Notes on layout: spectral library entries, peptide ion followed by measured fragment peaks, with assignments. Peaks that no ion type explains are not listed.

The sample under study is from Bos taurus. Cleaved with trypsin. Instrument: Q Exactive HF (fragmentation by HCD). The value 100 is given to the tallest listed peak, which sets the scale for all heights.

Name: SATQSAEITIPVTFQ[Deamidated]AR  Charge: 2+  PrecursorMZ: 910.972
159.078   14 <b2>, 175.119   28 <y1>, 370.173   13 <b4-H2O>, 657.278   13 <b7-H2O>, 819.437   100 <y7>, 932.518   18 <y8>, 1033.567   77 <y9>, 1146.651   37 <y10>,
1275.695   42 <y11>, 1346.734   31 <y12>, 1433.769   35 <y13>
Estimated confidence: 0.85

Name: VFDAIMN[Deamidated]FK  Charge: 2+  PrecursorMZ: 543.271
120.081   100 <immonium F>, 129.102   22 <y1-H2O>, 147.113   25 <y1>, 219.150   56 <a2>, 294.181   59 <y2>, 300.155   14 <internal-DAI>, 409.210   22 <y3>, 540.245   24 <y4>,
839.385   39 <y7>, 986.474   13 <y8>
Estimated confidence: 0.99